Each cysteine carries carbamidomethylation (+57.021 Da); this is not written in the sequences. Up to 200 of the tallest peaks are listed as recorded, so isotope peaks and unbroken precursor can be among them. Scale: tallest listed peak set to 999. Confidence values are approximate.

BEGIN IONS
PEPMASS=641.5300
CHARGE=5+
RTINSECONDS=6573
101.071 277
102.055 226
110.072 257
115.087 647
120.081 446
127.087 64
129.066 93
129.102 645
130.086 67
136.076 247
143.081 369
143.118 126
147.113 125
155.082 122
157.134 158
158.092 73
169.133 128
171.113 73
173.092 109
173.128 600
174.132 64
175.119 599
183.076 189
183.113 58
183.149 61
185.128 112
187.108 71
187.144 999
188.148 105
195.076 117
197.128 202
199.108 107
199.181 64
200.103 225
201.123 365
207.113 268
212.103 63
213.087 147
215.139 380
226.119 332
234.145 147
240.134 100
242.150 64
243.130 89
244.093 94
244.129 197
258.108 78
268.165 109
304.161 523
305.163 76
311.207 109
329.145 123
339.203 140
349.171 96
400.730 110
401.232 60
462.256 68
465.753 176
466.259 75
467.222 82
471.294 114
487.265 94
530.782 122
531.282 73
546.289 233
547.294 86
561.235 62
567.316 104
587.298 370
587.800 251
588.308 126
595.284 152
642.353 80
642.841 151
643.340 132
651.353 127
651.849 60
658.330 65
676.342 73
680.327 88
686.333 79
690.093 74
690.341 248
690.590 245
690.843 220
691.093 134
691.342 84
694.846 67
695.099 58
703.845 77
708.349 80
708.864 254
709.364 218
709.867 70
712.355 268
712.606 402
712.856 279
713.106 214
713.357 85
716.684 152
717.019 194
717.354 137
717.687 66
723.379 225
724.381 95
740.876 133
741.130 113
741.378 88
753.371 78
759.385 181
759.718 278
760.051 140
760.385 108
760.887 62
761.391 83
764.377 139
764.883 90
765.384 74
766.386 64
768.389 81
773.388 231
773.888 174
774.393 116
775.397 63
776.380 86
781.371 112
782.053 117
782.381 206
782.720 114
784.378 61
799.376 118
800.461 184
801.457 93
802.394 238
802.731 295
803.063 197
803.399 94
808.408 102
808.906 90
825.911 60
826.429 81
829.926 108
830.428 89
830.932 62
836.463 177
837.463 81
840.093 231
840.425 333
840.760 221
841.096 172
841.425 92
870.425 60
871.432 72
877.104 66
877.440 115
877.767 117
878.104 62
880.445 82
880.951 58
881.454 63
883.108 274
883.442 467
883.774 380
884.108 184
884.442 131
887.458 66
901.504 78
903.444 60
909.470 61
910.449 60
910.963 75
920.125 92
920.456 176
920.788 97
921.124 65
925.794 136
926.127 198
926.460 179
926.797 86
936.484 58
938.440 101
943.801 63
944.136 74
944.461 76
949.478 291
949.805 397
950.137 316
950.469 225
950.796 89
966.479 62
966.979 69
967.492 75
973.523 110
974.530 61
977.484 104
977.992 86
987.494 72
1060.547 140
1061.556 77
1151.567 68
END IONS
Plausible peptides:
- AATLAQELEKFNRDQKADQDRLDLEER as its M+1 isotope	0.90
Modifications: none
Chemical formula: C134H220N42O49
Monoisotopic mass: 3201.6014 Da
Share of listed intensity explained: 39%
Source protein: Structural maintenance of chromosomes protein 1A (SMC1A, Q14683)
Protein positions: 386-412
Observed mass: 3202.614 Da (M+1 peak)
Explained peaks:
m/z 175.119: y1
m/z 304.161: y2
m/z 546.289: y4
m/z 465.753: y7 2+
m/z 587.298: y9 2+
m/z 680.327: y11 2+
m/z 808.408: y13 2+
m/z 716.684: y17 3+
m/z 759.385: y18 3+
m/z 802.394: y19 3+
m/z 840.093: y20 3+
m/z 883.108: y21 3+
m/z 925.794: y22 3+
m/z 949.478: y23 3+
m/z 143.081: b2
m/z 244.129: b3
m/z 158.092: y1-NH3
m/z 226.119: b3-H2O
m/z 339.203: b4-H2O
m/z 909.470: b9-H2O
m/z 910.449: b9-NH3
m/z 115.087: a2
m/z 329.145: int. AQE
m/z 101.071: Imm-Q
m/z 102.055: Imm-E
m/z 120.081: Imm-F
m/z 305.163: y2 isotope
m/z 466.259: y7 2+ isotope
m/z 547.294: y4 isotope
m/z 587.800: y9 2+ isotope
m/z 588.308: y9 2+ 2nd isotope
m/z 717.019: y17 3+ isotope
m/z 717.354: y17 3+ 2nd isotope
m/z 717.687: y17 3+ 3rd isotope
m/z 759.718: y18 3+ isotope
m/z 760.051: y18 3+ 2nd isotope
m/z 760.385: y18 3+ 3rd isotope
m/z 802.731: y19 3+ isotope
m/z 803.063: y19 3+ 2nd isotope
m/z 803.399: y19 3+ 3rd isotope
m/z 808.906: y13 2+ isotope
m/z 840.425: y20 3+ isotope
m/z 840.760: y20 3+ 2nd isotope
m/z 841.096: y20 3+ 3rd isotope
m/z 883.442: y21 3+ isotope
m/z 883.774: y21 3+ 2nd isotope
m/z 884.108: y21 3+ 3rd isotope
m/z 926.127: y22 3+ isotope
m/z 926.460: y22 3+ 2nd isotope
m/z 926.797: y22 3+ 3rd isotope
m/z 949.805: y23 3+ isotope
m/z 950.137: y23 3+ 2nd isotope
m/z 950.469: y23 3+ 3rd isotope

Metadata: Source species: Homo sapiens. Conditions of this sample: material: peripheral blood mononuclear cells; treatment: inflammatory stimulation; extract: nuclear proteins; method: Q Exactive LC-MS/MS. Protein digestion was performed with trypsin. Note that fragmentation was by HCD.